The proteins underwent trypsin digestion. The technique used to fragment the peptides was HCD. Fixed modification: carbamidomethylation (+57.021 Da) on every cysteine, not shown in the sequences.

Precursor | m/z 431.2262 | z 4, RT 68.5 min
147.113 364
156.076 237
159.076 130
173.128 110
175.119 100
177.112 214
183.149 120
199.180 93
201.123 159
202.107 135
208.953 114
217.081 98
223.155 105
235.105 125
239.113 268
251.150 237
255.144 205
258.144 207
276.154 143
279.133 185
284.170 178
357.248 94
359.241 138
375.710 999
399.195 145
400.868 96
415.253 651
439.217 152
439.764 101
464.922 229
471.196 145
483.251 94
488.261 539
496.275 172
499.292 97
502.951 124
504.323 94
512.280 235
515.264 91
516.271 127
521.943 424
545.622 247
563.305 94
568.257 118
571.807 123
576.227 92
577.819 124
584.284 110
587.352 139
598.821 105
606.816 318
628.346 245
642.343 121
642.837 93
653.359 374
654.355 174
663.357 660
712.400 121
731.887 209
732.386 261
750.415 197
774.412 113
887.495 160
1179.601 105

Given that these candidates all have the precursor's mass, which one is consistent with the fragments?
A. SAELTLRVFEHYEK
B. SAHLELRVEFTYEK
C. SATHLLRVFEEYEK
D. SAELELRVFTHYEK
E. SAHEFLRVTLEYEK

Final answer: C, SATHLLRVFEEYEK. Ion types: b and y; matched: 7 for A, 7 for B, 14 for C, 7 for D and 9 for E.

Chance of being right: 99%
Explained peaks:
| m/z | ion |
|---|---|
| 663.357 | y(10)^2 |
| 488.261 | y(11)^3 |
| 521.943 | y(12)^3 |
| 147.113 | y(1) |
| 606.816 | y(9)^2 |
| 732.386 | y(11)^2 M+1 |
| 545.622 | y(13)^3 |
| 731.887 | y(11)^2 |
| 258.144 | y(2)-H2O |
| 654.355 | y(10)-H2O^2 |
| 439.217 | y(3) |
| 276.154 | y(2) |
| 159.076 | b(2) |
| 577.819 | b(10)^2 |
| 642.343 | b(11)^2 |
| 568.257 | y(4) |
| 439.764 | b(8)^2 |